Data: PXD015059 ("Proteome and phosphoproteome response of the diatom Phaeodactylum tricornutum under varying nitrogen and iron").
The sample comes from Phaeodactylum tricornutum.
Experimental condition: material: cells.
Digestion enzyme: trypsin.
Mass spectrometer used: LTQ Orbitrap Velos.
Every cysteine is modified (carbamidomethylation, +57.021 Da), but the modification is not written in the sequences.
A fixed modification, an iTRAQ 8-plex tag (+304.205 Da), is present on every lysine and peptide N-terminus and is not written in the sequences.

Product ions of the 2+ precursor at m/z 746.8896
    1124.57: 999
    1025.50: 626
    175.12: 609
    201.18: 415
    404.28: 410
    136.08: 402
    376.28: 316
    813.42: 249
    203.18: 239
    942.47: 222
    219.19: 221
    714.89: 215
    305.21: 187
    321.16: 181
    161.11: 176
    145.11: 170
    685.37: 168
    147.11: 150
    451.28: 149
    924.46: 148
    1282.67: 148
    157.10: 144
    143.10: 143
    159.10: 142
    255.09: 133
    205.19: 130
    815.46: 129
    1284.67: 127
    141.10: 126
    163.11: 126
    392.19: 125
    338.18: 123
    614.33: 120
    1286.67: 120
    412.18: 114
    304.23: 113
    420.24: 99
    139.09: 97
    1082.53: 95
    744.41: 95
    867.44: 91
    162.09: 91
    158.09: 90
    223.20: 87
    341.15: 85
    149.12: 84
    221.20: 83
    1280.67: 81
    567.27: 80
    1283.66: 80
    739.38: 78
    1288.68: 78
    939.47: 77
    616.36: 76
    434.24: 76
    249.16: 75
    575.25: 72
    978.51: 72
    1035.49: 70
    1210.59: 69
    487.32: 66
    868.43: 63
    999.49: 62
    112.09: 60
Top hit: VM[Oxidation]EQAYLYR
Certainty: 99%
PTMs: oxidation on M2
Elemental formula: C60[13C]7H105N16[15N]O19S
Monoisotopic mass: 1491.7699 Da
Bonds covered: 7 of 8
Organism: Phaeodactylum tricornutum
Observed mass: 1491.765 Da
Identified fragments:
ion	m/z
y8-CH4SO	1025.50
y1	175.12
b1	404.28
imm. Y	136.08
a1	376.28
y6	813.42
y7	942.47
parent-CH4SO^2	714.89
y2-NH3	321.16
y5	685.37
y7-H2O	924.46
b5-CH4SO	815.46
y2	338.18
y4	614.33
b4-CH4SO	744.41
y1-NH3	158.09
b3-CH4SO	616.36
y3-NH3	434.24
b6-CH4SO	978.51
b2-CH4SO	487.32
imm. R-NH3	112.09